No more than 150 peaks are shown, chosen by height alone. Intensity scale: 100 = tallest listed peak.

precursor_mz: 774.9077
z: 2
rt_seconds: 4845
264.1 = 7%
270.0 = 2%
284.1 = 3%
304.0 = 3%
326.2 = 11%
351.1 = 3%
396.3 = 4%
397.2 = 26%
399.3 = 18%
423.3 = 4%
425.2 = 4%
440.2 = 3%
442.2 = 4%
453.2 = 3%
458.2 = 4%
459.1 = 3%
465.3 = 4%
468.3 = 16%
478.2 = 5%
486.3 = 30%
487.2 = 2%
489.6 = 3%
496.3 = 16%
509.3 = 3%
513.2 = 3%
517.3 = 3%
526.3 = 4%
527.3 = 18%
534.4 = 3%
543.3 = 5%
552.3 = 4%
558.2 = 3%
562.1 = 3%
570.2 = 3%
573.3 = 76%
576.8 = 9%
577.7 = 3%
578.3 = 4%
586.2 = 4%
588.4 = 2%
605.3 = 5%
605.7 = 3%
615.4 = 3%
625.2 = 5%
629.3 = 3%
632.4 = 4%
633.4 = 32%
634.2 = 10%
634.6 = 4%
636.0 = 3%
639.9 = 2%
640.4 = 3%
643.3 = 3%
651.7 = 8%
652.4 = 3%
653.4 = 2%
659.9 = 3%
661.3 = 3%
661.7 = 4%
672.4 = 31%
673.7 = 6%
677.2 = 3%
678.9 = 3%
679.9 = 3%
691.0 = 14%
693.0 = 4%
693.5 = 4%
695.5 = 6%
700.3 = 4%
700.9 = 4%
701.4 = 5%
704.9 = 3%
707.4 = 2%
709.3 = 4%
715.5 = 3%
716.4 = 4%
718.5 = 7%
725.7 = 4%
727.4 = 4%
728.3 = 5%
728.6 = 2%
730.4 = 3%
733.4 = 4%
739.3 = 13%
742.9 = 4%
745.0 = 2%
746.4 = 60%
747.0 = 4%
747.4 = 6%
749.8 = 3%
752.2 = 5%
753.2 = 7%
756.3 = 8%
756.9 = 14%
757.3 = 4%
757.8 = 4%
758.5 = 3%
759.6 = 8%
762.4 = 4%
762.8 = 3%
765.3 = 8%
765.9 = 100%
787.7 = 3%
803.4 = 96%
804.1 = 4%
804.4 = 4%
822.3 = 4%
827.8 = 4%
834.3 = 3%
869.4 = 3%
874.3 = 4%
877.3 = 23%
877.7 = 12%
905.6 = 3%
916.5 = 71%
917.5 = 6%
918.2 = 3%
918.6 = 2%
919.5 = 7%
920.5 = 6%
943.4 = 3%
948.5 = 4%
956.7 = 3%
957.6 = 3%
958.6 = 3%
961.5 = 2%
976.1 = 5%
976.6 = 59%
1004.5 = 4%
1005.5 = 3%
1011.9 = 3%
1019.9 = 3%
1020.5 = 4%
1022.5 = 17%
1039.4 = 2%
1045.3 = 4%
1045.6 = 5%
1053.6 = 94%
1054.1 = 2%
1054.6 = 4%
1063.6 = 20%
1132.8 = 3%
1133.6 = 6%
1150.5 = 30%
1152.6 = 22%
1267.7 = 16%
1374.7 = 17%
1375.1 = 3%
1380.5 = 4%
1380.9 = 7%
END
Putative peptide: APIDVHLMVSPVDR, probability 0.99
Modified residues: none | Monoisotopic mass: 1547.8130 Da | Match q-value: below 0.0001 | Species: Prymnesium parvum
Ion assignments:
486.3: y4
573.3: y5 +S
672.4: y6 +V
803.4: y7 +M
916.5: y8 +L
1053.6: y9 +H
527.3: y9(2+)
1152.6: y10 +V
576.8: y10(2+)
1267.7: y11 +D
691.0: y12(2+) +I
739.3: y13(2+) +P
397.2: b4
496.3: b5 +V
633.4: b6 +H
746.4: b7 +L
877.3: b8 +M
976.6: b9 +V
1063.6: b10 +S
1374.7: b13 +PVD
615.4: b6-18
1045.6: b10-18
605.3: a6
468.3: a5 or y4-18
765.9: p-18(2+)
487.2: y4 13C
634.2: b6 13C
917.5: y8 13C

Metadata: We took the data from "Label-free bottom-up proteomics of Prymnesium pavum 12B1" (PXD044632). The analysed material came from Prymnesium parvum. Conditions of this sample: strain: 12B1; material: lyophilized cell pellet; extract: tryptic peptides (urea/SDS lysate). enzyme=trypsin. MS/MS on Orbitrap Fusion, fragmentation by CID. Fragment masses are of low resolution, good to about 0.5 m/z.